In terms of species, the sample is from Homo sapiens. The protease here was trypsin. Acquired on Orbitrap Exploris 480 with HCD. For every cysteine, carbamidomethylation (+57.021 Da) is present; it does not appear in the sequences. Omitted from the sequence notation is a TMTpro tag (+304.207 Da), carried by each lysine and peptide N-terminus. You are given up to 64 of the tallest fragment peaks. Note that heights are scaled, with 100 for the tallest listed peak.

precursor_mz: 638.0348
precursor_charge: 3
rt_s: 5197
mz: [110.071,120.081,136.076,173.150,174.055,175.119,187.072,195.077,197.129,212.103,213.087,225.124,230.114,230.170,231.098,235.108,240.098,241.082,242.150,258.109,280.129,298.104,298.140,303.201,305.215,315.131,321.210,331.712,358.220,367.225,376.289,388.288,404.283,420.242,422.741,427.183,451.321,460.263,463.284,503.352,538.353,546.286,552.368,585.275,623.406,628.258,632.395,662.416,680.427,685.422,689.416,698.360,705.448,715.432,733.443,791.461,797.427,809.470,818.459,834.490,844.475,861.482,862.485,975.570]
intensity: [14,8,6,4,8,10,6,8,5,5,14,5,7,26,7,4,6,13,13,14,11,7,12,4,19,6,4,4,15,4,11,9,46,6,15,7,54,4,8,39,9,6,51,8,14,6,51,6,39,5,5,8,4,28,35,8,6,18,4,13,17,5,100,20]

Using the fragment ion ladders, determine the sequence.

Precursor m/z 638.0348 at 3+ works out to 1911.083 Da neutral mass.

Beginning at water plus a proton (19.018), read the y ions from the C-terminus:
y1 451.321: +432.303 = K(+304.21)
y2 552.368: +101.047 = T
y3 623.406: +71.038 = A
y4 680.427: +57.021 = G
y5 809.470: +129.043 = E
From the final y ion to the whole peptide (MH+): 1102.62 = a gap, left open

Here is the b series, read from the N-terminus and starting from a proton (1.007):
b1 404.283: +403.276 = V with the terminal +304.21
b2 503.352: +99.069 = V
b3 632.395: +129.043 = E
b4 733.443: +101.048 = T
b5 862.485: +129.042 = E
b6 975.570: +113.085 = L/I

The complement of y 809.470 lies 128.06 from b 975.570: Q

The spectrum matches VVETELQEGATK, whose calculated mass is 1911.081 Da. The masses do not tell L from I, so that choice is not read from the ladders.

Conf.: high, 99%
Annotation:
451.321	y1 +K
552.368	y2 +T
623.406	y3 +A
680.427	y4 +G
809.470	y5 +E
404.283	b1 +V
503.352	b2 +V
632.395	b3 +E
733.443	b4 +T
862.485	b5 +E
975.570	b6 +L
303.201	y3-18^2
662.416	y4-18
331.712	y4-18^2
791.461	y5-18
460.263	y6-18^2
715.432	b4-18
844.475	b5-18
376.289	a1
705.448	a4
834.490	a5
187.072	int EG
212.103	int GAT-18
213.087	int ET-18
230.114	int GAT
231.098	int ET
240.098	int QE-18
242.150	int LQ
258.109	int QE
315.131	int QEG
305.215	cleaved tag